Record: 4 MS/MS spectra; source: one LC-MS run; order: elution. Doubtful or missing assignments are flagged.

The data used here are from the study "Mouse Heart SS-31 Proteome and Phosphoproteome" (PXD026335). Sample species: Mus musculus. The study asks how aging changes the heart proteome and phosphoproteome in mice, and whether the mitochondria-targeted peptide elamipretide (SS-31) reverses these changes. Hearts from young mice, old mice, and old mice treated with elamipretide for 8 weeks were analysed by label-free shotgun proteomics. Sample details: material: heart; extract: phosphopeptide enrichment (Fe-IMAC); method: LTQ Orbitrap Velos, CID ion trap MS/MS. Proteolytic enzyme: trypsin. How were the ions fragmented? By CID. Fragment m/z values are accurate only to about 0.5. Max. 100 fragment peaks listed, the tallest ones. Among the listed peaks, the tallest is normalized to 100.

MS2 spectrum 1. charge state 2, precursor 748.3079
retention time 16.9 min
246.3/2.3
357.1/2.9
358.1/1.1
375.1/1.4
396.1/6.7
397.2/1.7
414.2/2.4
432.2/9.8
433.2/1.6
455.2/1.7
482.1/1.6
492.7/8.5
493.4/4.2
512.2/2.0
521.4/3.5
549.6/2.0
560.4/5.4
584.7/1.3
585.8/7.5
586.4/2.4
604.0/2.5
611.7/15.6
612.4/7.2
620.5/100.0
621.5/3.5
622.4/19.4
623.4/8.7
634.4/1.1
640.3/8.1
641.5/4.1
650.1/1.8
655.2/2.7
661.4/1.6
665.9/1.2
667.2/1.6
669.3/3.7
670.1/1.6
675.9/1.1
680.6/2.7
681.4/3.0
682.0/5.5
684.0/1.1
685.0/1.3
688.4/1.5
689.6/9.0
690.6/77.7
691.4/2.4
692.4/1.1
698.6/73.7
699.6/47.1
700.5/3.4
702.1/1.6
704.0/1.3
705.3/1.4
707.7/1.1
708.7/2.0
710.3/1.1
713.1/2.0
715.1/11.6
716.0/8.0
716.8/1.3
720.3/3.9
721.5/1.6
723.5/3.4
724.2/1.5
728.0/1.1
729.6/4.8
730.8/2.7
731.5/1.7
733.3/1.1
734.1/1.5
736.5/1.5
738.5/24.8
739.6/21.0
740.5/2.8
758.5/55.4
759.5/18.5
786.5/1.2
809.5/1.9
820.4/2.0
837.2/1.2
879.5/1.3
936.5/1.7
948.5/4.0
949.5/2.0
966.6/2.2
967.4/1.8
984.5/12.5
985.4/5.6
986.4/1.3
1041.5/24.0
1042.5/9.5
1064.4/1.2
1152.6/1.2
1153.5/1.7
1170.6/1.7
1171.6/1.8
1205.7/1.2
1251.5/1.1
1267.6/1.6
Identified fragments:
| m/z | ion |
|---|---|
| 432.2 | y4 |
| 560.4 | y5 +Q |
| 758.5 | y7 +PT |
| 984.5 | y9 +PE |
| 492.7 | y9++ |
| 1041.5 | y10 +G |
| 521.4 | y10++ |
| 585.8 | y11++ +E |
| 669.3 | y12++ +S[Phospho] |
| 620.5 | y12-H3PO4++ |
| 357.1 | b4-H3PO4 |
| 414.2 | b5-H3PO4 |
| 640.3 | b7-H3PO4 |
| 720.3 | b7-H2O |
| 433.2 | y4 M+1 |
| 641.5 | b7-H3PO4 M+1 |
| 721.5 | b7-H2O M+1 |
| 759.5 | y7 M+1 |
| 985.4 | y9 M+1 |
| 1042.5 | y10 M+1 |
Top candidate: ASS[Phospho]EGPEPTQGEAR
Estimated confidence: likely
Competing matches: AS[Phospho]SEGPEPTQGEAR [unlikely]
The fragments leave the site open.

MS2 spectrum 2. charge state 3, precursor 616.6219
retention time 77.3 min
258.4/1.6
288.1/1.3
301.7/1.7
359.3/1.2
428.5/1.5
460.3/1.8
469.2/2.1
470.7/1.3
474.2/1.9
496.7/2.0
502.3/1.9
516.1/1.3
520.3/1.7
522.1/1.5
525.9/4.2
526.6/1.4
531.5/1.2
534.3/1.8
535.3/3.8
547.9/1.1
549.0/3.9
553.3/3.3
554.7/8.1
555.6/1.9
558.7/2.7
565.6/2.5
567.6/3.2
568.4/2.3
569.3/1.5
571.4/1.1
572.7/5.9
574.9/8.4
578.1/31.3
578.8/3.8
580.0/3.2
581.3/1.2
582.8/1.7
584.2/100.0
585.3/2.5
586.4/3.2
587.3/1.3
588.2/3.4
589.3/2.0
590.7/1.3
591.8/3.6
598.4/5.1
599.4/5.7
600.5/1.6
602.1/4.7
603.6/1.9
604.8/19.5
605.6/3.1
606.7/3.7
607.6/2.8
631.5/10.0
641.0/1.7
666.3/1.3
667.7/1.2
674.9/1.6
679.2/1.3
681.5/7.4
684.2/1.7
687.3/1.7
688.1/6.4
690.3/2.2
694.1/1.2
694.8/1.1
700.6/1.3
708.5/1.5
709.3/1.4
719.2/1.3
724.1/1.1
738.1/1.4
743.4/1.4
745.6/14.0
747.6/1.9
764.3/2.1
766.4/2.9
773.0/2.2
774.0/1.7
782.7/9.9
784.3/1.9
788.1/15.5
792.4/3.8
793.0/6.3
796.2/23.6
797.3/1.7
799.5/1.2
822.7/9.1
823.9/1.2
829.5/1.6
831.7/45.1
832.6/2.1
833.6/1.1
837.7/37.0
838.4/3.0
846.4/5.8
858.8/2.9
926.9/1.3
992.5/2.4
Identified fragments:
| m/z | ion |
|---|---|
| 469.2 | y4 |
| 992.5 | y9 |
| 496.7 | y9++ |
| 574.9 | y10++ +R |
| 631.5 | y11++ +L |
| 688.1 | y12++ +L |
| 745.6 | y13++ +D |
| 796.2 | y14++ +T |
| 831.7 | y15++ +A |
| 554.7 | y15+++ |
| 690.3 | b13++ |
| 525.9 | y10-H3PO4++ |
| 782.7 | y15-H3PO4++ |
| 535.3 | b11-H3PO4++ |
| 822.7 | y15-H2O++ or y15-NH3++ |
Top candidate: GEATDLLRGSS[Phospho]PDVHTL
Estimated confidence: likely
Competing matches: GEATDLLRGS[Phospho]SPDVHTL [unlikely]
The fragments leave the site open.

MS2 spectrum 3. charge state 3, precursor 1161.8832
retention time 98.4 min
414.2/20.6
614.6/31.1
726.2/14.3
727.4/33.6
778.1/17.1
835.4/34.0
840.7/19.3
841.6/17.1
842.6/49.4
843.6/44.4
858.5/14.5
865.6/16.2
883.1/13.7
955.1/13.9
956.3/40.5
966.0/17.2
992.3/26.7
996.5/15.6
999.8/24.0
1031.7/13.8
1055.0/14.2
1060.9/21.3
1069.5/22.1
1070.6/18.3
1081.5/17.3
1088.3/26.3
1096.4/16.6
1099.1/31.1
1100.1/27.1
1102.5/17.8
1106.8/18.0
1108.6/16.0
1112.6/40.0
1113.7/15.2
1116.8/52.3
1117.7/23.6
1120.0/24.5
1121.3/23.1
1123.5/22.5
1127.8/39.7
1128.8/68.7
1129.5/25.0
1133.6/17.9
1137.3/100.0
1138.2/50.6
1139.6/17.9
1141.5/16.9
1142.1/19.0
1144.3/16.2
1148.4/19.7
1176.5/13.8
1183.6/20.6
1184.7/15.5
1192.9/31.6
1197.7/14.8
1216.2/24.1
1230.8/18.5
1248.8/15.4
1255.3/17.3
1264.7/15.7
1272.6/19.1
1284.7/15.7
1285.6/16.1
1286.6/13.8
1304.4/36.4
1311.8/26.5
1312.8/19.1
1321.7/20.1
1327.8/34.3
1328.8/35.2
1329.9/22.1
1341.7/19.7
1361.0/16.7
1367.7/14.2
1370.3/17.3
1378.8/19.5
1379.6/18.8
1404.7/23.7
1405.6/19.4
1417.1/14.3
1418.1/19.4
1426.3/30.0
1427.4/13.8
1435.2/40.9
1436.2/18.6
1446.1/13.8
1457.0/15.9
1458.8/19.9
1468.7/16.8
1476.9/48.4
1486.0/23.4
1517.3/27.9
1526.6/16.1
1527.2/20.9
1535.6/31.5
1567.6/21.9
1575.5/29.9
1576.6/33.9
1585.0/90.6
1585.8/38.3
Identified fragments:
| m/z | ion |
|---|---|
| 414.2 | y4 |
| 614.6 | y6 +TV |
| 840.7 | y8 +LI |
| 1327.8 | y13 |
| 1457.0 | y14 +E |
| 956.3 | y18++ |
| 842.6 | b7 |
| 1069.5 | b9 +IN |
| 1183.6 | b10 +N |
| 1284.7 | b11 +T |
| 1341.7 | b12 +G |
| 1106.8 | b20++ |
| 1321.7 | b24++ |
| 1216.2 | b23-H3PO4++ |
| 1272.6 | b24-H3PO4++ |
| 1535.6 | b29-H3PO4++ |
| 727.4 | y7 or b6 |
| 1128.8 | precursor-H3PO4+++ |
| 1070.6 | b9 M+1 |
| 1184.7 | b10 M+1 |
Top candidate: RAEQIEDINNTGTES[Phospho]ASEEGDDSLLITVVPAK via the M+2 peak
Estimated confidence: possible
Competing matches: RAEQIEDINNTGTESAS[Phospho]EEGDDSLLITVVPAK via the M+2 peak [unlikely]; RAEQIEDINNTGT[Phospho]ESASEEGDDSLLITVVPAK via the M+2 peak [unlikely]
The fragments leave the site open.

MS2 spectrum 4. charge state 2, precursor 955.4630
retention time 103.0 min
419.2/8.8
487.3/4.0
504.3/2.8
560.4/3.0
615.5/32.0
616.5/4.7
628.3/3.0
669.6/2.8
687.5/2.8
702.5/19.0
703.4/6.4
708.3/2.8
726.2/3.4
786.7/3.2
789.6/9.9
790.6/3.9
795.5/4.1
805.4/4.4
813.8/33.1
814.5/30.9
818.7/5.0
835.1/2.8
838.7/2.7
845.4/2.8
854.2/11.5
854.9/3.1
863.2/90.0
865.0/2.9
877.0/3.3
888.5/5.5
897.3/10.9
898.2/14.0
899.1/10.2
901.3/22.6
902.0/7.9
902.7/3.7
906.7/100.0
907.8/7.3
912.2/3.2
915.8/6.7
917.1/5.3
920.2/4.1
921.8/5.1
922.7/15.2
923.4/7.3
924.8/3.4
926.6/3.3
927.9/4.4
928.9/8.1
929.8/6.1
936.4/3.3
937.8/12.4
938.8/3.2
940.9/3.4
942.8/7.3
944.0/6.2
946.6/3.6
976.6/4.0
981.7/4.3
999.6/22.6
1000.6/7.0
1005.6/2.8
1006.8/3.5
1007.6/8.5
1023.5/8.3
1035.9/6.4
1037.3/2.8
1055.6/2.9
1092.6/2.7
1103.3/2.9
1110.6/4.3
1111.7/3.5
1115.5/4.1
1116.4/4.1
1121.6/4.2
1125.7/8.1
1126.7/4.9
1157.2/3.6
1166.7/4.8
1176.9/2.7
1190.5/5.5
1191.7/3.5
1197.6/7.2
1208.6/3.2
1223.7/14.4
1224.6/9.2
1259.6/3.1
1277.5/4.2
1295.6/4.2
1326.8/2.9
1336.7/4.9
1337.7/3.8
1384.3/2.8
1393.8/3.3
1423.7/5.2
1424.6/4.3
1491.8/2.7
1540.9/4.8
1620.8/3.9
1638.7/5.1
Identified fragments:
| m/z | ion |
|---|---|
| 419.2 | y3 +FPR |
| 615.5 | y5 +PV |
| 702.5 | y6 +S |
| 789.6 | y7 +S |
| 902.7 | y8 +L |
| 999.6 | y9 +P |
| 1223.7 | y11 +GS[Phospho] |
| 1336.7 | y12 +L |
| 1423.7 | y13 +S |
| 814.5 | y15++ +GF |
| 863.2 | y16++ +P |
| 487.3 | b6 |
| 687.5 | b8 +SL |
| 1121.6 | b12 |
| 1208.6 | b13 +S |
| 1295.6 | b14 +S |
| 1491.8 | b16 +PV |
| 1638.7 | b17 +F |
| 1125.7 | y11-H3PO4 |
| 854.2 | y16-H2O++ |
| 1023.5 | b12-H3PO4 |
| 1110.6 | b13-H3PO4 |
| 1190.5 | b13-H2O |
| 1197.6 | b14-H3PO4 |
| 1393.8 | b16-H3PO4 |
| 1540.9 | b17-H3PO4 |
| 1620.8 | b17-H2O |
| 906.7 | precursor-H3PO4++ |
| 616.5 | y5 M+1 |
| 703.4 | y6 M+1 |
| 790.6 | y7 M+1 |
| 1000.6 | y9 M+1 |
| 1111.7 | b13-H3PO4 M+1 |
| 1126.7 | y11-H3PO4 M+1 |
| 1191.7 | b13-H2O M+1 |
| 1224.6 | y11 M+1 |
| 1337.7 | y12 M+1 |
| 1424.6 | y13 M+1 |
Top candidate: GGAPGFSLGS[Phospho]PLSSPVFPR
Estimated confidence: confident
Modifications: phosphorylation on S10
Chemical formula: C84H129N22O27P
Order not fixed by the main ion series: G1-A3, G5-F6, G9-S10, P15-V16, P18-R19